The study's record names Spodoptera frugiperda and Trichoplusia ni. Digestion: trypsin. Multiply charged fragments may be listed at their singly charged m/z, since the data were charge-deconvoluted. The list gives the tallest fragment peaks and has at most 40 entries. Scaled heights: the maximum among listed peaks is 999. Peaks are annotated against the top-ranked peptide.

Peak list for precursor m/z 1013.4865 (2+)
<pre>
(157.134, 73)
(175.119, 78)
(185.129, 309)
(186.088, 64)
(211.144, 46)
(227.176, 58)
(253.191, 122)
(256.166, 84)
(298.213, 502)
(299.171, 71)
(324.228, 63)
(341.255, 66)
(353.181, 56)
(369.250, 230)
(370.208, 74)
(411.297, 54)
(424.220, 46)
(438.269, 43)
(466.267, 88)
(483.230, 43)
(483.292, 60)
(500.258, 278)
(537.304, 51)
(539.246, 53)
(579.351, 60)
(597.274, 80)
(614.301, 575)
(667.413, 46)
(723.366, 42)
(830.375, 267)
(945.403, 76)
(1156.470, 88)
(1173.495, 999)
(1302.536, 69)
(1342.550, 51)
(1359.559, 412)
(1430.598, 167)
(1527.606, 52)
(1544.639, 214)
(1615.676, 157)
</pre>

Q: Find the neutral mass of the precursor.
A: Multiplying (m/z − 1.00728) by 2 gives a neutral mass of 2024.958 Da.

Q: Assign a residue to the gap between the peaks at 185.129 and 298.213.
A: The interval measures 113.084 and matches leucine or isoleucine (L/I), residue mass 113.084.

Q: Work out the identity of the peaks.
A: {"1173.495": "y(10)+", "614.301": "y(5)+", "298.213": "b(3)+", "1359.559": "y(12)+", "185.129": "b(2)+", "500.258": "y(4)+", "830.375": "y(7)+", "369.250": "internal-AILA", "1544.639": "y(14)+", "1430.598": "y(13)+", "1615.676": "y(15)+", "1156.470": "y(10)-NH3+", "597.274": "y(5)-NH3+", "175.119": "y(1)+", "945.403": "y(8)+", "370.208": "internal-LANA", "157.134": "a(2)+", "299.171": "internal-LAN", "1302.536": "y(11)+", "186.088": "internal-AN", "579.351": "b(6)-NH3+", "227.176": "internal-IL", "411.297": "b(4)+", "1527.606": "y(14)-NH3+", "667.413": "b(7)+", "483.230": "y(4)-NH3+"}

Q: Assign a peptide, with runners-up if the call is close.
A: LAILANAGEPMDTDNPNNR, probability 0.99